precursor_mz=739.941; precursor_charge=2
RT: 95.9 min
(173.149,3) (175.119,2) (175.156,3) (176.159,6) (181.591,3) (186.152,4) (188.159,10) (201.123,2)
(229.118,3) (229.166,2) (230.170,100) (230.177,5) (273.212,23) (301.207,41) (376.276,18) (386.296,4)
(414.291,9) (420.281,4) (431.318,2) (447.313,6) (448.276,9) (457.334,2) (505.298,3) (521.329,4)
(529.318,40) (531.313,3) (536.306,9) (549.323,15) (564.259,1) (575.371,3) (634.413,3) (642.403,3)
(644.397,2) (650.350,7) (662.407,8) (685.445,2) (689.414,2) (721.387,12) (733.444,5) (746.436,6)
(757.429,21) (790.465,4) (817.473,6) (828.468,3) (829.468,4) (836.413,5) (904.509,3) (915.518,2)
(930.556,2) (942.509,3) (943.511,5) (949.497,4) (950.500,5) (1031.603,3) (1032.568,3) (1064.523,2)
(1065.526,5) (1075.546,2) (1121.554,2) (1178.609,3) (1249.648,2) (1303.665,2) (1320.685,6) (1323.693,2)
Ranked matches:
- [TMT6plex]-AFTLAGNQAK[TMT6plex] (confident, 99%)
Theoretical neutral mass: 1477.8659 Da
Explained intensity: 56%
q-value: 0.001
Observed mass: 1477.867 Da
Peak annotations:
mz,ion
230.17,intact tag
273.21,a_1
301.21,b_1
376.28,y_1
420.28,a_2
447.31,y_2
448.28,b_2
521.33,a_3
531.31,b_3-H2O
549.32,b_3
575.37,y_3
634.41,a_4
644.40,b_4-H2O
662.41,b_4
689.41,y_4
733.44,b_5
746.44,y_5
790.47,b_6
817.47,y_6
904.51,b_7
930.56,y_7
1031.60,y_8
1032.57,b_8

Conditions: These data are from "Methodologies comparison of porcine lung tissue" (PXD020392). The sample under study is from Sus scrofa domesticus. The sample was digested using trypsin. Spectra were recorded on Orbitrap Fusion Lumos using HCD fragmentation.